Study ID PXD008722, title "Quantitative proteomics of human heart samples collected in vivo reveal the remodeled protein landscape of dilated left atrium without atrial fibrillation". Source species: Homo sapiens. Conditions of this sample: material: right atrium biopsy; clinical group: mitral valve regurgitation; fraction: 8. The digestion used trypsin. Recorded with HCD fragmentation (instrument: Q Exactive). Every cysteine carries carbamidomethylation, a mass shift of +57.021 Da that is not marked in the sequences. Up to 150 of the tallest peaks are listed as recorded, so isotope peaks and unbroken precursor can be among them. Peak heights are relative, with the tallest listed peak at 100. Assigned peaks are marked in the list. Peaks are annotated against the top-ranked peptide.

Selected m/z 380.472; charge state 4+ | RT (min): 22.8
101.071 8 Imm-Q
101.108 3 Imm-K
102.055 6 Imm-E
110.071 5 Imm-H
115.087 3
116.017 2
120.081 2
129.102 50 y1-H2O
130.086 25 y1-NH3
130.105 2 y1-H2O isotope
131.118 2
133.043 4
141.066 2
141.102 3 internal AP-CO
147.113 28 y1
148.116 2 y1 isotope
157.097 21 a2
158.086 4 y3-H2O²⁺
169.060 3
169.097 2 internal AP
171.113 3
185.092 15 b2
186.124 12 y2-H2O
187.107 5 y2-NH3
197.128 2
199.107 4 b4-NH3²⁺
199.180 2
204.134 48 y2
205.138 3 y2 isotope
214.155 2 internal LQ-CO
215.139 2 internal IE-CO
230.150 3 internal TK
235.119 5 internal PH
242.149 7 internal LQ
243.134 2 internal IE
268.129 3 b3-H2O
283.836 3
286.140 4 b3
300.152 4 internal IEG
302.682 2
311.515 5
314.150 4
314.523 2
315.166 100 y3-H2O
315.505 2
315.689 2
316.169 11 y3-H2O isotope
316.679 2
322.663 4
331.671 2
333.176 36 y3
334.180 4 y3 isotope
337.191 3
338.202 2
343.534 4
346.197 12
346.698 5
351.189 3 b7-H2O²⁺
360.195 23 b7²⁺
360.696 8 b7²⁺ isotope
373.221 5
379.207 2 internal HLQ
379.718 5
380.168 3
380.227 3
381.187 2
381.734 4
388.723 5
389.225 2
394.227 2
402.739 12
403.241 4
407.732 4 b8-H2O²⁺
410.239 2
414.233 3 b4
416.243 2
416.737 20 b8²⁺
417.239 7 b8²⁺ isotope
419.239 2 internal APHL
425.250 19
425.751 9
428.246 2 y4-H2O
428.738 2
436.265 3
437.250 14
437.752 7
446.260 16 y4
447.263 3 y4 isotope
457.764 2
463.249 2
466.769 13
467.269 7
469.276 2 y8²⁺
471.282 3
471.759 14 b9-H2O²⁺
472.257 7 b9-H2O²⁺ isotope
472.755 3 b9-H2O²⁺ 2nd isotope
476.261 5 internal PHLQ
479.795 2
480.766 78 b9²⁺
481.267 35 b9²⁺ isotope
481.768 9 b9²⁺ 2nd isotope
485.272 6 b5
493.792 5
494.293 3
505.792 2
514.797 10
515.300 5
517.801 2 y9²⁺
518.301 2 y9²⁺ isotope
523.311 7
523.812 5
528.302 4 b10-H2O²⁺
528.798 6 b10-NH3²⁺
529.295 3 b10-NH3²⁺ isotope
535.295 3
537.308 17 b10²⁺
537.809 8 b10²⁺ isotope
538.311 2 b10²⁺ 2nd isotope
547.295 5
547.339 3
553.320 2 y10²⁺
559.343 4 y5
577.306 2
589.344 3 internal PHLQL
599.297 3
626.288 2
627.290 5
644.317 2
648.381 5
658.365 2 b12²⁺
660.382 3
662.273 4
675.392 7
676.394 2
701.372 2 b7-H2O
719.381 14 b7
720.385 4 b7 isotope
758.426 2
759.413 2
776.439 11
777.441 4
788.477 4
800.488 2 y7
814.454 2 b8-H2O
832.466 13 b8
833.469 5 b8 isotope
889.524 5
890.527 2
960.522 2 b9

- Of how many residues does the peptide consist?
  Number of residues: 14.

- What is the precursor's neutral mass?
  1517.859 Da. Working: subtract the proton mass 1.00728 from the m/z, then multiply by 4.

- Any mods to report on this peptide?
  No.

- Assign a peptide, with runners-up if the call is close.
  SPTKAPHLQLIEGK
Confidence in the match: 99%

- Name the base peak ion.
  The peak at m/z 315.166 belongs to y3-H2O, i.e. the last 3 residues (EGK), charge 1+ after loss of water.

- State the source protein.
  Band 4.1-like protein 2 (EPB41L2, O43491), residues 598 to 611.